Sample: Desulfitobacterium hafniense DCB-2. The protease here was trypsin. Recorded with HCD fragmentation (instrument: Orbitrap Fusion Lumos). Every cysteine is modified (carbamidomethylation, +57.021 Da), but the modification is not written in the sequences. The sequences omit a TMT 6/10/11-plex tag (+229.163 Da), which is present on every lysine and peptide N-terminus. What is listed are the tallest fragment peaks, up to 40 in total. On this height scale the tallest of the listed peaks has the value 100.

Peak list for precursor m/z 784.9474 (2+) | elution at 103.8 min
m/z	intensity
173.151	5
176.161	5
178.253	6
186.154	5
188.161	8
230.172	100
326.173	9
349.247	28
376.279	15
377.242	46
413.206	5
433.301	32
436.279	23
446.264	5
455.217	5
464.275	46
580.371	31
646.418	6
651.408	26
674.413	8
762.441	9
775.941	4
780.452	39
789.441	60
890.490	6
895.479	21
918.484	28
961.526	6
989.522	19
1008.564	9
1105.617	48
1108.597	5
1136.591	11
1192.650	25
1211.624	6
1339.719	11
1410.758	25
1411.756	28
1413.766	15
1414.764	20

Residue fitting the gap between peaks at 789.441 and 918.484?
Measured gap 129.043 versus residue mass 129.043: a match to glutamate (E).

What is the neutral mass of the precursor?
The calculation (m/z − 1.00728) × 2 returns 1567.880 Da.

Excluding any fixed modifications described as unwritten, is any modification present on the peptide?
No, nothing to report.

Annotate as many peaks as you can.
y(1) +K 376.279 | y(2) +G 433.301 | y(3) +F 580.371 | y(4) +A 651.408 | y(5) +E 780.452 | y(6) +D 895.479 | y(7) +L 1008.564 | y(8) +P 1105.617 | y(9) +S 1192.650 | b(1) +F 377.242 | b(2) +S 464.275 | b(4) +PL 674.413 | b(5) +D 789.441 | b(6) +E 918.484 | b(7) +A 989.522 | b(8) +F 1136.591 | y(5)-H2O 762.441 | b(2)-H2O 446.264 | a(1) 349.247 | a(2) 436.279 | a(4) 646.418 | a(6) 890.490 | a(7) 961.526 | a(8) 1108.597 | p-H2O++ 775.941 | internal PLD 326.173 | internal SPLD 413.206 | internal PLDE 455.217 | intact tag 230.172

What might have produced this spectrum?
FSPLDEAFGK
Certainty: 0.99

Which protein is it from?
Radical sam protein, putative (Dhaf_4340, B8FUS5), residues 228 to 237.

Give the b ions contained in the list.
b1, b2, b4, b5, b6, b7 and b8.

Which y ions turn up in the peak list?
y1, y2, y3, y4, y5, y6, y7, y8 and y9.

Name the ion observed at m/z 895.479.
The peak at m/z 895.479 belongs to y(6), i.e. the last 6 residues (DEAFGK), charge 1+.